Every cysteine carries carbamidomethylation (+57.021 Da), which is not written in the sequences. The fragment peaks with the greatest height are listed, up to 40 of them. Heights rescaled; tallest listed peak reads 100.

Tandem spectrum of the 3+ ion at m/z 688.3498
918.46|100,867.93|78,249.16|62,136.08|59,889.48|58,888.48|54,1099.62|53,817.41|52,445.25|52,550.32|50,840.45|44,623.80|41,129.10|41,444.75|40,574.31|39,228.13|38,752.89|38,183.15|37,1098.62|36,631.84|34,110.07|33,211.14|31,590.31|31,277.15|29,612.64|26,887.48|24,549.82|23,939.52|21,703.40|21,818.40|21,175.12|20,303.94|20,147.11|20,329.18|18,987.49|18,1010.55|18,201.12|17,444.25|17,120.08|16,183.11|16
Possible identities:
  AGVTTEEIDHAVHLACIAR	0.99
Molecular formula: C87H143N27O29S | Theoretical neutral mass: 2062.0266 Da | Precursor error: +0.5 ppm | Bond coverage: 11 of 18 | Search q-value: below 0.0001 | From protein: Methionine aminopeptidase 1 (Metap1, Q8BP48) | Location: 159-177 | Observed mass: 2062.028 Da | Order not fixed by the main ion series: A1-V3, E7-D9, A15-A18
Ions assigned:
imm H: 110.07
y1: 175.12
b3: 228.13
b4: 329.18
y10^2: 574.31
y5: 590.31
y16^3: 612.64
y6: 703.40
y13^2: 752.89
y14^2: 817.41
y7: 840.45
y15^2: 867.93
y16^2: 918.46
y8: 939.52
y18-18^2: 987.49
y9: 1010.55

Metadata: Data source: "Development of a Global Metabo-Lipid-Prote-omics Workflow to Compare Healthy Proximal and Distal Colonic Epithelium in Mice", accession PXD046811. The sample analysed here came from Mus musculus. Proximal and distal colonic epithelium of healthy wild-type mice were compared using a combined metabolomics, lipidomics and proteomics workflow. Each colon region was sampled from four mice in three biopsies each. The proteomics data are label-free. Sample conditions: genotype: wild type; health: healthy. Protein cleavage by trypsin. Fragmentation: HCD; instrument: Q Exactive HF-X.